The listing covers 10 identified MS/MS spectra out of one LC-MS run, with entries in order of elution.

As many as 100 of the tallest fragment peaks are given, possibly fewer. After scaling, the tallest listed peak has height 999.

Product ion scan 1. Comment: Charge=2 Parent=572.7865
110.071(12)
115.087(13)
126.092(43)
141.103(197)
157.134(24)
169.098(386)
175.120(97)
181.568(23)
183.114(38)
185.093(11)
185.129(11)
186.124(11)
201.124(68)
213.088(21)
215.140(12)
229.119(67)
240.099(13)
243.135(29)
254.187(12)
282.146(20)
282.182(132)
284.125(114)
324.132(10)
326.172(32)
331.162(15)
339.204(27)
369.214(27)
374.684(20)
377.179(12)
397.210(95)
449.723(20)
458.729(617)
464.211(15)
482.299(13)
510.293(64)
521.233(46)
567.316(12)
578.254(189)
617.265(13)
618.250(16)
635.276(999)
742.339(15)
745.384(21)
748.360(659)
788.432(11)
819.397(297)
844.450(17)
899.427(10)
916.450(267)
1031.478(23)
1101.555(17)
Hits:
1) LDPALGGGSSDR, probability 0.99
Modifications: none
Calculated monoisotopic mass: 1143.5520 Da
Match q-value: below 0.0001
Fragment annotation: {"y1": 175.120, "y3": 377.179, "y4": 464.211, "y5": 521.233, "y6": 578.254, "y7": 635.276, "y8": 748.360, "y8^2": 374.684, "y9": 819.397, "y10": 916.450, "y10^2": 458.729, "y11": 1031.478, "b2": 229.119, "b3": 326.172, "b4": 397.210, "b5": 510.293, "b6": 567.316, "y7-H2O": 617.265, "y7-NH3": 618.250, "y10-NH3": 899.427, "y10-H2O^2": 449.723, "a2": 201.124, "a4": 369.214, "a5": 482.299, "internal PA-CO": 141.103, "internal AL-CO": 157.134, "internal PA": 169.098, "internal DP-CO": 185.093, "internal AL": 185.129, "internal DP": 213.088, "internal PAL": 282.182, "internal DPA": 284.125, "internal PALG": 339.204}

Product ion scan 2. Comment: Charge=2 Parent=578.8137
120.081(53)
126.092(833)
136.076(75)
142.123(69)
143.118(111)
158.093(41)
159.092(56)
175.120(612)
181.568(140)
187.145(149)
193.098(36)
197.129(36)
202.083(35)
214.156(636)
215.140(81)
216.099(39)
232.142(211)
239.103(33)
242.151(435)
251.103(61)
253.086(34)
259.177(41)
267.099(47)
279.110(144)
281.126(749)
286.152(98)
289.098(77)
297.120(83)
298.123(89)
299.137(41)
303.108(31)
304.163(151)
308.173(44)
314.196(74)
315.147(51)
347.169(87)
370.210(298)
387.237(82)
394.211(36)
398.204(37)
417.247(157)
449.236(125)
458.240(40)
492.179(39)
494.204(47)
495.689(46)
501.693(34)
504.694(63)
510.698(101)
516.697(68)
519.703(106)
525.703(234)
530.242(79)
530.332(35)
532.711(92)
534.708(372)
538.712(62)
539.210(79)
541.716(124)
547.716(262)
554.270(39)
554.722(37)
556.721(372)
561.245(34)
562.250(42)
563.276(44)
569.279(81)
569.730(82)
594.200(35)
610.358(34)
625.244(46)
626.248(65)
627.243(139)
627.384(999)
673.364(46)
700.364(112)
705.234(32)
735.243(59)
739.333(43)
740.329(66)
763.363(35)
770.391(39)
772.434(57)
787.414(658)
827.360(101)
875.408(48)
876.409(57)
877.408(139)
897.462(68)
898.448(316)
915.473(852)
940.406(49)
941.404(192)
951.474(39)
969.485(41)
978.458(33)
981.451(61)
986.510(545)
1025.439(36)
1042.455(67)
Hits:
1) K[Acetyl]AQC[Carbamidomethyl]PIIER, probability 0.99
Modifications: acetylation on K1 and carbamidomethylation on C4
Calculated monoisotopic mass: 1155.6070 Da
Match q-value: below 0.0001
Fragment annotation: {"y1": 175.120, "y2": 304.163, "y3": 417.247, "y4": 530.332, "y5": 627.384, "y5^2": 314.196, "y6": 787.414, "y6^2": 394.211, "y7": 915.473, "y7^2": 458.240, "y8": 986.510, "b2": 242.151, "b3": 370.210, "b4": 530.242, "y1-NH3": 158.093, "y2-H2O": 286.152, "y5-NH3": 610.358, "y6-NH3": 770.391, "y7-H2O": 897.462, "y7-NH3": 898.448, "y7-H2O^2": 449.236, "y8-NH3": 969.485, "a1": 143.118, "a2": 214.156, "internal QC[Carbamidomethyl]": 289.098, "imm K(ac)-NH3": 126.092}

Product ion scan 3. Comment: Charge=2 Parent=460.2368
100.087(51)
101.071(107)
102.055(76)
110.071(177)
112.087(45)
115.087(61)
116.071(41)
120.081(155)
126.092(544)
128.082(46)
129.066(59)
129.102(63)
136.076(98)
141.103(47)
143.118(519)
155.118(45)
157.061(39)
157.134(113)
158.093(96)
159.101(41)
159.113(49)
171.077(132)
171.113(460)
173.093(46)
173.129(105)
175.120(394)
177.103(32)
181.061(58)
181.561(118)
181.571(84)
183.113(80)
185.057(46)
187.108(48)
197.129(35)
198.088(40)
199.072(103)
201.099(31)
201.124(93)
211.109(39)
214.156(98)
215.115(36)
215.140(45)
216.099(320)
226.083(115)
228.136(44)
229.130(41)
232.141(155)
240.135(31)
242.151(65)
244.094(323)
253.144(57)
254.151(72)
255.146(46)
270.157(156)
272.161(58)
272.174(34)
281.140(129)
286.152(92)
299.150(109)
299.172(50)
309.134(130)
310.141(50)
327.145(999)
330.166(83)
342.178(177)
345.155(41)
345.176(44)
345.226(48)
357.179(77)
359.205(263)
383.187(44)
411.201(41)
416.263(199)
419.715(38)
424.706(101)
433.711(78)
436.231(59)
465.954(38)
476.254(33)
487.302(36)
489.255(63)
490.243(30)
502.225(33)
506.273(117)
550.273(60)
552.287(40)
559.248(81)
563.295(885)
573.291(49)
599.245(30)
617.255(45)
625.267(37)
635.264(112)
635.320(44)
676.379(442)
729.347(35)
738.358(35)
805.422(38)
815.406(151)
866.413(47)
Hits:
1) NEIGFPSR, probability 0.98
Modifications: none
Calculated monoisotopic mass: 918.4559 Da
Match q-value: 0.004
Fragment annotation: {"y1": 175.120, "y3": 359.205, "y4": 506.273, "y5": 563.295, "y6": 676.379, "y7": 805.422, "b2": 244.094, "b3": 357.179, "y1-NH3": 158.093, "y3-NH3": 342.178, "b2-H2O": 226.083, "a2": 216.099, "imm E": 102.055, "imm R-NH3": 112.087, "imm F": 120.081}

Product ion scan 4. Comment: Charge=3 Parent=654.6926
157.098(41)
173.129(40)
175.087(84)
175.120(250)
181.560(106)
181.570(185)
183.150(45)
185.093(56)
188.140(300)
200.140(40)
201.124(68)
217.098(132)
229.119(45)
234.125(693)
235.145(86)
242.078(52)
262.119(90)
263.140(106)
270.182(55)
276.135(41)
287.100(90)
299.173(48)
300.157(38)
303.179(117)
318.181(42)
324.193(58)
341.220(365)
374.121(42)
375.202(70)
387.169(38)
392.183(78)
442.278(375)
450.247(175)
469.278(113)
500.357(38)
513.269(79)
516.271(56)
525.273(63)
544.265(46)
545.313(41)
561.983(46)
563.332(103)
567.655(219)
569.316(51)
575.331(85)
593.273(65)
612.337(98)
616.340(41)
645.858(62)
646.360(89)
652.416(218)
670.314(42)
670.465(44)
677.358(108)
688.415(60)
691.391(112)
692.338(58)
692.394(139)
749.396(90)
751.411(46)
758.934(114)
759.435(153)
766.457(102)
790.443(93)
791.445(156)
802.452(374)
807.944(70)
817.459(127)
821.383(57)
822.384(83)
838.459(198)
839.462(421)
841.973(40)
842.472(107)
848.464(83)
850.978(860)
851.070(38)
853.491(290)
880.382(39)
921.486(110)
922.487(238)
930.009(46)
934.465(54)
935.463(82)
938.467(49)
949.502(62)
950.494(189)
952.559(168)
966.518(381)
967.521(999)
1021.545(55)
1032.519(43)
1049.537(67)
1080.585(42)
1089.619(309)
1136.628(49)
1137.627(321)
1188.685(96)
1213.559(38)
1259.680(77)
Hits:
1) NFPSGTK[Acetyl]VHVSNPIPLGR, probability 0.99
Modifications: acetylation on K7
Calculated monoisotopic mass: 1961.0483 Da
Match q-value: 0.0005
Fragment annotation: {"y1": 175.120, "y4": 442.278, "y6": 652.416, "y7": 766.457, "y8": 853.491, "y9": 952.559, "y10": 1089.619, "y10^2": 545.313, "y11": 1188.685, "y14^2": 758.934, "y15^2": 802.452, "y16^2": 850.978, "y16^3": 567.655, "b2": 262.119, "y16-H2O^2": 841.973, "y16-NH3^2": 842.472, "a2": 234.125, "internal PSGTK[Acetyl]": 513.269, "internal PSGTK[Acetyl]V": 612.337, "y14^2+i": 759.435}

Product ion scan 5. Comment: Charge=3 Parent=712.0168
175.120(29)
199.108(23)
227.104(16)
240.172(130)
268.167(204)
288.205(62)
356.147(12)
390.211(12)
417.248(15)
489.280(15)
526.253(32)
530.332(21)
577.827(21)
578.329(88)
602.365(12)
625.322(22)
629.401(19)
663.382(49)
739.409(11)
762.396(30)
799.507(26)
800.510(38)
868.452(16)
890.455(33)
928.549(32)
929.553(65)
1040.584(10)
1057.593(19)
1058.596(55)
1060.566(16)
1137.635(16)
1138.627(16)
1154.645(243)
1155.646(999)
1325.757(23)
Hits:
1) YAVENAPDDVGIQC[Carbamidomethyl]LVQSR, probability 0.90
Modifications: carbamidomethylation on C14
Calculated monoisotopic mass: 2133.0161 Da
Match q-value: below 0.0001
Fragment annotation: {"y1": 175.120, "y3": 390.211, "y4": 489.280, "y5": 602.365, "y6": 762.396, "y7": 890.455, "y9": 1060.566}

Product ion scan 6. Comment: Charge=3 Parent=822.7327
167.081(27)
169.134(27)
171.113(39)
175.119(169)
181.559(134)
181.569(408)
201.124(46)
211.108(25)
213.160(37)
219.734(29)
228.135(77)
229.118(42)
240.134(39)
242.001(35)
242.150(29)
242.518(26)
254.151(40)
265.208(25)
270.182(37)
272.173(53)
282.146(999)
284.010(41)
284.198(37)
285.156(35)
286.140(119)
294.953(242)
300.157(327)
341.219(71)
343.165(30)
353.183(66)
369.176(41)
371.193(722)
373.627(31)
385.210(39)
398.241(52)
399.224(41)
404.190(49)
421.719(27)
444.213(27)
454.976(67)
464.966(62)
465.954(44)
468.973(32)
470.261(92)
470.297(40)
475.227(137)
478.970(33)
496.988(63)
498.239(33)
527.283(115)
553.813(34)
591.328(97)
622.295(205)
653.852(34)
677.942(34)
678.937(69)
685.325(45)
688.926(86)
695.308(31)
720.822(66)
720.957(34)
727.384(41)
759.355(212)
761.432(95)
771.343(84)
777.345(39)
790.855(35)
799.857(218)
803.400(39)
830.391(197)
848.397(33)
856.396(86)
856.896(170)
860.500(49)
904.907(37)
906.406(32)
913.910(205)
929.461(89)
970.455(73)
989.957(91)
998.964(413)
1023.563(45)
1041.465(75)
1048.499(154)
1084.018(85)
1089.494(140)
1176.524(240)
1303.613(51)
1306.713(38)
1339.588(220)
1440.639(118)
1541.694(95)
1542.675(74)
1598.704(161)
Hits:
1) [Acetyl]-SK[Acetyl]AVGIDLGTTYSC[Carbamidomethyl]VAHFANDR, probability 0.99
Modifications: acetylation on the N-terminus, acetylation on K2 and carbamidomethylation on C14
Calculated monoisotopic mass: 2465.1645 Da
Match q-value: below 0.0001
Fragment annotation: {"y1": 175.119, "y3": 404.190, "y4": 475.227, "y5": 622.295, "y6": 759.355, "y7": 830.391, "y8": 929.461, "y9": 1089.494, "y10": 1176.524, "y11": 1339.588, "y12": 1440.639, "y12^2": 720.822, "y13": 1541.694, "y13^2": 771.343, "y14": 1598.704, "y14^2": 799.857, "y15^2": 856.396, "y16^2": 913.910, "y17^2": 970.455, "y18^2": 998.964, "y19^2": 1048.499, "y20^2": 1084.018, "b2": 300.157, "b3": 371.193, "b4": 470.261, "b5": 527.283, "y14-H2O^2": 790.855, "y16-H2O^2": 904.907, "y18-H2O^2": 989.957, "b2-H2O": 282.146, "b3-H2O": 353.183, "internal AV": 171.113, "internal ID-CO": 201.124, "internal AVG": 228.135, "internal ID": 229.118, "internal K[Acetyl]A": 242.150, "internal VGI": 270.182, "internal GID": 286.140, "internal K[Acetyl]AV": 341.219, "internal VGID": 385.210, "internal K[Acetyl]AVG": 398.241, "internal GIDL": 399.224, "y15^2+i": 856.896}

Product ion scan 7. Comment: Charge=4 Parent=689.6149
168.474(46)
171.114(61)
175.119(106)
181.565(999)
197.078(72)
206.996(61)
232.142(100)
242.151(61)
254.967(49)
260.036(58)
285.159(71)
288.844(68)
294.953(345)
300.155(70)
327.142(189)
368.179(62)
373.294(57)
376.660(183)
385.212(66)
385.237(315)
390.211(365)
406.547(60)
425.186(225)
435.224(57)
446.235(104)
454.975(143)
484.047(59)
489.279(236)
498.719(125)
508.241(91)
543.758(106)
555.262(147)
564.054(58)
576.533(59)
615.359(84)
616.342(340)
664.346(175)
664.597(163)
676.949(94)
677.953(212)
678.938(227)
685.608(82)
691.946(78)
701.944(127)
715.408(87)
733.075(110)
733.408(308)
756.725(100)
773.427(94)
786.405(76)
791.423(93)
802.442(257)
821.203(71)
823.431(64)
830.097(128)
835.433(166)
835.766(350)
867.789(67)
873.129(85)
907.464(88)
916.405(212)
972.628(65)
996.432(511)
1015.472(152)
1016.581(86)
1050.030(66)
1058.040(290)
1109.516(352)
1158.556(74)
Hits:
1) APEQFDEVVAAIGNK[Acetyl]QTLSVGIVDGR, probability 0.90
Modifications: acetylation on K15
Calculated monoisotopic mass: 2754.4188 Da
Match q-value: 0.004
Fragment annotation: {"y1": 175.119, "y2": 232.142, "y4": 446.235, "y6": 616.342, "y7": 715.408, "y8": 802.442, "y10": 1016.581, "b8": 916.405, "b9": 1015.472, "b5-H2O": 555.262}

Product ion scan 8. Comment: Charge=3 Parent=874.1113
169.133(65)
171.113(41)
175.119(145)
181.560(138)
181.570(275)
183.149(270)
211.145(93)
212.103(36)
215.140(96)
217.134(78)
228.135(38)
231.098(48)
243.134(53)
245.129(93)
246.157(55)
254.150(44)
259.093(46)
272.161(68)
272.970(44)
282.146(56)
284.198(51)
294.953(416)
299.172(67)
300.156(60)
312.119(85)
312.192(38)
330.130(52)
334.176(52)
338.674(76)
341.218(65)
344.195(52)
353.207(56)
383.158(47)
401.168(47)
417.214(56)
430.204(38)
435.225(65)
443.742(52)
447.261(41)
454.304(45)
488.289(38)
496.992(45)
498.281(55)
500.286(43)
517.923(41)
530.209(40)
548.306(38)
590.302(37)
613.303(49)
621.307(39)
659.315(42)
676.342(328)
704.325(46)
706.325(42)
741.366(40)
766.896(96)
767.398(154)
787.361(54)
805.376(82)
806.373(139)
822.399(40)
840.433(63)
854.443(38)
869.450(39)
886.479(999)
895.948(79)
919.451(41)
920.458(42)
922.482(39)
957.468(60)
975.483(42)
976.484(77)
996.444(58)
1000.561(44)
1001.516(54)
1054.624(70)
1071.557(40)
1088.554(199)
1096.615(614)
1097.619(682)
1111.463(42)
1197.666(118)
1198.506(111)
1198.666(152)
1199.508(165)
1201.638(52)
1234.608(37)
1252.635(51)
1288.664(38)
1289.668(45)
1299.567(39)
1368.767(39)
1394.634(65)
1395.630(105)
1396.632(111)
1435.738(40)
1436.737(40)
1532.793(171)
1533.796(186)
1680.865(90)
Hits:
1) LEGDDIAVQFPFSLSFLQDHSVR, probability 0.99
Modifications: none
Calculated monoisotopic mass: 2619.2969 Da
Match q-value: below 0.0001
Fragment annotation: {"y1": 175.119, "y4": 498.281, "y5": 613.303, "y6": 741.366, "y7": 854.443, "y8": 1001.516, "y9": 1088.554, "y10": 1201.638, "y11": 1288.664, "y12": 1435.738, "y13^2": 766.896, "y14^2": 840.433, "b2": 243.134, "b3": 300.156, "b5": 530.209, "y3-NH3": 344.195, "y15-NH3^2": 895.948, "b3-H2O": 282.146, "a2": 215.140, "a3": 272.161, "y13^2+i": 767.398, "y11+i": 1289.668, "y12+i": 1436.737}

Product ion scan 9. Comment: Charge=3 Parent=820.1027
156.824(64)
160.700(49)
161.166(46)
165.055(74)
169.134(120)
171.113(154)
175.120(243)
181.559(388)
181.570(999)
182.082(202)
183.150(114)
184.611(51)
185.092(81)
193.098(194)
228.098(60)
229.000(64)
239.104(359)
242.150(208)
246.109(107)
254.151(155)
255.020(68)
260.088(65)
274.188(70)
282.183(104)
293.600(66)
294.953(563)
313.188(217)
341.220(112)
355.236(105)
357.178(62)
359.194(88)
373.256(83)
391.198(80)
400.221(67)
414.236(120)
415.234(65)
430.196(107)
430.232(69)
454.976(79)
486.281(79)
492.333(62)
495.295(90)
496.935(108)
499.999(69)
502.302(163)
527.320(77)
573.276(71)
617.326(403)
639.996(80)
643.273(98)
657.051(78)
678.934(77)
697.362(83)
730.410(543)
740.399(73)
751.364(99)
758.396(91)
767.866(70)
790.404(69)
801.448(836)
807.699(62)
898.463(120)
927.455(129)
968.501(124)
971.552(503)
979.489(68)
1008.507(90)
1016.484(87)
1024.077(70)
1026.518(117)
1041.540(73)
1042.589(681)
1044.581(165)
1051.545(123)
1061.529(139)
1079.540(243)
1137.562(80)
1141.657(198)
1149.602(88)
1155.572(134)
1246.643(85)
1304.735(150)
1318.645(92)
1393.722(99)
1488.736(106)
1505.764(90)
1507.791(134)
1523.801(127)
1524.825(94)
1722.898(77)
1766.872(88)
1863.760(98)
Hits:
1) ASIAGLNQGNVEYVAK[Acetyl]AIDEVVR, probability 0.99
Modifications: acetylation on K16
Calculated monoisotopic mass: 2457.2864 Da
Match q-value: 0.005
Fragment annotation: {"y1": 175.120, "y2": 274.188, "y3": 373.256, "y4": 502.302, "y5": 617.326, "y6": 730.410, "y7": 801.448, "y8": 971.552, "y8^2": 486.281, "y9": 1042.589, "y10": 1141.657, "b5": 400.221, "b3-H2O": 254.151, "b6-H2O": 495.295, "b11-NH3": 1008.507, "b12-NH3": 1137.562, "internal IAG": 242.150, "internal AK[Acetyl]A": 313.188, "internal VAK[Acetyl]": 341.220, "internal K[Acetyl]AI": 355.236}

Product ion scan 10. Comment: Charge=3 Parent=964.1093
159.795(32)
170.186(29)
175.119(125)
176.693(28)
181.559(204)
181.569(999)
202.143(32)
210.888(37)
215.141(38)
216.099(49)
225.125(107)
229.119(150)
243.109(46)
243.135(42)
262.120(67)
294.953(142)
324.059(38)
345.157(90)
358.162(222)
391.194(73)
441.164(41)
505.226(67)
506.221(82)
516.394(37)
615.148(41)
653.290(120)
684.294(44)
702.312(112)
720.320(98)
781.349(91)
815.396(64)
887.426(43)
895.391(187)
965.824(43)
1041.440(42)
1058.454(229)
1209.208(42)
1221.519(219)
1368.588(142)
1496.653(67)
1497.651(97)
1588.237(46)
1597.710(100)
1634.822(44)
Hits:
1) [Acetyl]-SLDFNTLAQNFTQFYYNQFDTDR, probability 0.99
Modifications: acetylation on the N-terminus
Calculated monoisotopic mass: 2889.2882 Da
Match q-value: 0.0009
Fragment annotation: {"y1": 175.119, "y3": 391.194, "y4": 506.221, "y5": 653.290, "y6": 781.349, "y7": 895.391, "y8": 1058.454, "y9": 1221.519, "y10": 1368.588, "y11": 1496.653, "b2": 243.135, "b3": 358.162, "b4": 505.226, "b6": 720.320, "b2-H2O": 225.125, "b6-H2O": 702.312, "b7-H2O": 815.396, "a2": 215.141, "internal NT": 216.099, "internal LD": 229.119, "internal QN": 243.109, "internal FN": 262.120, "y11+i": 1497.651}

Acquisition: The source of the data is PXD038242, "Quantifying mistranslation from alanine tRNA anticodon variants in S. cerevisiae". The sample was obtained from Saccharomyces cerevisiae. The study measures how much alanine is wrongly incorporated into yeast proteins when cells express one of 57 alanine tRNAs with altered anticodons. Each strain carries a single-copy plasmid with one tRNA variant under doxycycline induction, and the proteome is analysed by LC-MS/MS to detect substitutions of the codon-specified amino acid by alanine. Digested with trypsin. Which instrument and fragmentation? Orbitrap Eclipse and HCD.